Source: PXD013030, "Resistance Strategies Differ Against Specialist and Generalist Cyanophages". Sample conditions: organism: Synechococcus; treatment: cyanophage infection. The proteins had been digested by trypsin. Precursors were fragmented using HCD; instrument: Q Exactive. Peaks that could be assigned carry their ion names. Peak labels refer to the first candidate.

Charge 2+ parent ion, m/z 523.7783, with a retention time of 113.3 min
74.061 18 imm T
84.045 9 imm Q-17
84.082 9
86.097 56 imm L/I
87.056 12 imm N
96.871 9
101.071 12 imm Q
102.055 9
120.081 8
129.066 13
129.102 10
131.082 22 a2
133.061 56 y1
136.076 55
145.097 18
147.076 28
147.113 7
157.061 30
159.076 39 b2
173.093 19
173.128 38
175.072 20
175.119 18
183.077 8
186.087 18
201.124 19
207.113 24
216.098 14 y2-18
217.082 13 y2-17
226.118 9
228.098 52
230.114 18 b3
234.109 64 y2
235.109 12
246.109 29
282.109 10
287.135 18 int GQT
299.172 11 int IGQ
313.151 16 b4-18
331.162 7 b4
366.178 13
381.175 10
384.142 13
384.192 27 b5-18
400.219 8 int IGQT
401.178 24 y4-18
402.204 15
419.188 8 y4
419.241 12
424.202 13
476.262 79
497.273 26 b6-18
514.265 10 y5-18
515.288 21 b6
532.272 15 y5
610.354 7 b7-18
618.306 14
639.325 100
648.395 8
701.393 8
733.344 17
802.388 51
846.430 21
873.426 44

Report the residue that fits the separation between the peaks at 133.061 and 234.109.
Observed difference: 101.048. Matching residue: threonine (T). Residue mass: 101.048.

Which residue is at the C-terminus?
Residue: asparagine (N).

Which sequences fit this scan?
SAATALIGQTN [confident, 99%]

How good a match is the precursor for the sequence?
m/z calculated: 523.7775. Resulting error: +1.6 ppm.

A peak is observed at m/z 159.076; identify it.
m/z 159.076 represents b2, namely the first 2 residues (SA), charge 1+.